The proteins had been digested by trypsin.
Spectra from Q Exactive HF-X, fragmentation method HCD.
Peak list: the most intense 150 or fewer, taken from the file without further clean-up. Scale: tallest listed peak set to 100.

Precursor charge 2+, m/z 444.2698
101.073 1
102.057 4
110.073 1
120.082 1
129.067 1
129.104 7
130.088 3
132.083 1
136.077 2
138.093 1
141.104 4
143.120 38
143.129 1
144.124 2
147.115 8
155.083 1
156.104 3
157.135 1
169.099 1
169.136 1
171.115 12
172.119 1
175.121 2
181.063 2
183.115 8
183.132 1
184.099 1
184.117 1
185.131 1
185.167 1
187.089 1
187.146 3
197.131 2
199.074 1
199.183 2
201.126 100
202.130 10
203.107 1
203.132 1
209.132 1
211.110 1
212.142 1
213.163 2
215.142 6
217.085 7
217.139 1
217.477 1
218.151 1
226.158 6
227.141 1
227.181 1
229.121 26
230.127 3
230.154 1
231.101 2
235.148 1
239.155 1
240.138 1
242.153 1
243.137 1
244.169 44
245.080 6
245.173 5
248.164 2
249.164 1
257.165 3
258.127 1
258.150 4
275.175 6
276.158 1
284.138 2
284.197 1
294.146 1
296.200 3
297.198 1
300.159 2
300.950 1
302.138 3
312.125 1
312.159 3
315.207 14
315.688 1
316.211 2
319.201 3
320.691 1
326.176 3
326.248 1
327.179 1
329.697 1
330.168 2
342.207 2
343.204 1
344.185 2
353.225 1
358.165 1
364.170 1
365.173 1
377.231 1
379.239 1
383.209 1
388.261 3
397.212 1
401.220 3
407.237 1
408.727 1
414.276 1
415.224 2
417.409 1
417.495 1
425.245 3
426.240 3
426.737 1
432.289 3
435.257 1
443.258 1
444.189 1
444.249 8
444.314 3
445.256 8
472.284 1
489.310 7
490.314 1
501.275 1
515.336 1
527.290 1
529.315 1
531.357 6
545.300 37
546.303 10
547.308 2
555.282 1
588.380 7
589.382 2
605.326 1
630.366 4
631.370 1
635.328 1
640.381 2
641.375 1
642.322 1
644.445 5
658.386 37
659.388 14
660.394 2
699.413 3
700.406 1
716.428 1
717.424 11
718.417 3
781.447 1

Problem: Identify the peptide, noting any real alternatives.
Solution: GLEVTIQK
Posterior probability: 0.99

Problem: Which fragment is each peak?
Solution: 101.073 imm(Q) | 102.057 imm(E) | 129.104 y(1)-H2O | 130.088 y(1)-NH3 | 143.120 a(2) | 144.124 a(2) 13C | 147.115 y(1) | 171.115 b(2) | 172.119 b(2) 13C | 257.165 y(2)-H2O | 258.150 y(2)-NH3 | 275.175 y(2) | 300.159 b(3) | 312.159 int. EVT-H2O | 330.168 int. EVT | 342.207 int. LEV | 343.204 int. TIQ | 388.261 y(3) | 443.258 int. LEVT | 472.284 y(4)-NH3 | 489.310 y(4) | 490.314 y(4) 13C | 588.380 y(5) | 589.382 y(5) 13C | 699.413 y(6)-H2O | 717.424 y(6)

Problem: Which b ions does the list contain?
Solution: b2 and b3.

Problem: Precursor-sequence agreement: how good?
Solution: Theoretical m/z 444.2635; mass error +14.3 ppm.

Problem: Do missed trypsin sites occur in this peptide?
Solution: Missed sites: 0.

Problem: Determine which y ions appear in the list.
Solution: y1, y2, y3, y4, y5 and y6.